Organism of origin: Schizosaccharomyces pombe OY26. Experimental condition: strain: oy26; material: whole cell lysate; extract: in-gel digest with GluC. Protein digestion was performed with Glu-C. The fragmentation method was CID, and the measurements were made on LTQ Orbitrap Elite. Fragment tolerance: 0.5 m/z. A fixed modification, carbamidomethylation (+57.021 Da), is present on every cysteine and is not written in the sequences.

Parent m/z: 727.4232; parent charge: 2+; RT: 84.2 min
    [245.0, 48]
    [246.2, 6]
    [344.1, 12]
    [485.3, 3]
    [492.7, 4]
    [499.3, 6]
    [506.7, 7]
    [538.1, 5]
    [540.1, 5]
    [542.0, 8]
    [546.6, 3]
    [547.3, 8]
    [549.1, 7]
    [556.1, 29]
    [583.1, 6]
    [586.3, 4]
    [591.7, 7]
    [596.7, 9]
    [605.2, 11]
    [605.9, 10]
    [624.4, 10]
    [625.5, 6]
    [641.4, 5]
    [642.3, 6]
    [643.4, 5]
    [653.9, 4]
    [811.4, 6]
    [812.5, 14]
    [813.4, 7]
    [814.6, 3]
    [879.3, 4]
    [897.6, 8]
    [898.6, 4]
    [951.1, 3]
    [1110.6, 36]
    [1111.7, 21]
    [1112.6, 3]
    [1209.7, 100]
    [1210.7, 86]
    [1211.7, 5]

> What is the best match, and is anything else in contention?
1) LQRLISSVNVVPE: high, 99%

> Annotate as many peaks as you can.
245.0 y2 | 344.1 y3 | 556.1 b10²⁺ | 605.2 b11²⁺ | 624.4 b5 | 653.9 b12²⁺ | 812.5 y8-H2O | 897.6 b8 | 898.6 b8+i | 1110.6 b10 | 1111.7 b10+i | 1209.7 b11 | 1210.7 b11+i

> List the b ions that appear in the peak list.
b5, b8, b10, b11 and b12.

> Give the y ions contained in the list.
y2 and y3.

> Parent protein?
Putative glutamate--cysteine ligase regulatory subunit (SPCC737.06c, O94246), residues 187 to 199.